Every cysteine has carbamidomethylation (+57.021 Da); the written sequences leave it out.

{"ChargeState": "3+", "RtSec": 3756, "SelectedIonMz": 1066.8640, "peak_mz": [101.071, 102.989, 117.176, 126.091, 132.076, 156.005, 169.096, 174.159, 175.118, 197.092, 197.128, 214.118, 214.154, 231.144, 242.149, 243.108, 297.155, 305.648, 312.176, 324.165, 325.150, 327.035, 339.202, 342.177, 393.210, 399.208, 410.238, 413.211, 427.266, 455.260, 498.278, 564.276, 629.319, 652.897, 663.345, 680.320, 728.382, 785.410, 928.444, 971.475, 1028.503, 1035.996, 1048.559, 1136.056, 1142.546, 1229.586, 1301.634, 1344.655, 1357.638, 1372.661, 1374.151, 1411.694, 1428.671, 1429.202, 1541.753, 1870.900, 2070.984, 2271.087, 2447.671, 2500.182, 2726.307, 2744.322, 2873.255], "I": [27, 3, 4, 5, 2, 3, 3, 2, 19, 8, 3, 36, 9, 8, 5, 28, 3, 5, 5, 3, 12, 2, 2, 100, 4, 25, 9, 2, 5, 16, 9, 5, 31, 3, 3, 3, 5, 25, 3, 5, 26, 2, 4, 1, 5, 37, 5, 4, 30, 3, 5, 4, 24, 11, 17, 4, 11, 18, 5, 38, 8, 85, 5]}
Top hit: VNQIGSVTESIQACK(ac)LAQSNGWGVMVSHR
Est. probability: 0.65
Could also be: VNQIGSVTESLQACK(ac)LAQSNGWGVMVSHR 0.30
Precursor neutral mass: 3197.570 Da
Fragment annotation, taking the likeliest candidate:
y1: 175.12
y2: 312.18
y3: 399.21
y4: 498.28
y5: 629.32
y6: 728.38
y7: 785.41
y7^2+: 393.21
y8: 971.48
y9: 1028.50
y10: 1142.55
y11: 1229.59
y12: 1357.64
y13: 1428.67
y14: 1541.75
y18: 2070.98
y18^2+: 1036.00
y20: 2271.09
y20^2+: 1136.06
y25: 2744.32
y25^2+: 1372.66
y26^2+: 1429.20
b2: 214.12
b3: 342.18
b4: 455.26
y25-H2O: 2726.31
b2-NH3: 197.09
b3-H2O: 324.17
b3-NH3: 325.15
a4: 427.27
internal-QI-CO: 214.15
internal-QI: 242.15
internal-NQ: 243.11
internal-NQIG: 413.21
imm Q: 101.07
imm K(ac)-NH3: 126.09

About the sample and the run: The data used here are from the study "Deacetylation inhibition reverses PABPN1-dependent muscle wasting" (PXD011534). In terms of species, the sample is from Mus musculus. Muscle protein reduced (DTT), alkylated (IAA), trypsin-digested; acetyl-lysine peptides enriched with PTMScan immunoaffinity beads, C18 cleanup; one-hour gradient on Q Exactive HF, technical duplicates. Conditions of this sample: genotype: PABPN1 knockdown (shRNA); extract: acetyl-lysine peptide enrichment. The proteins underwent trypsin digestion.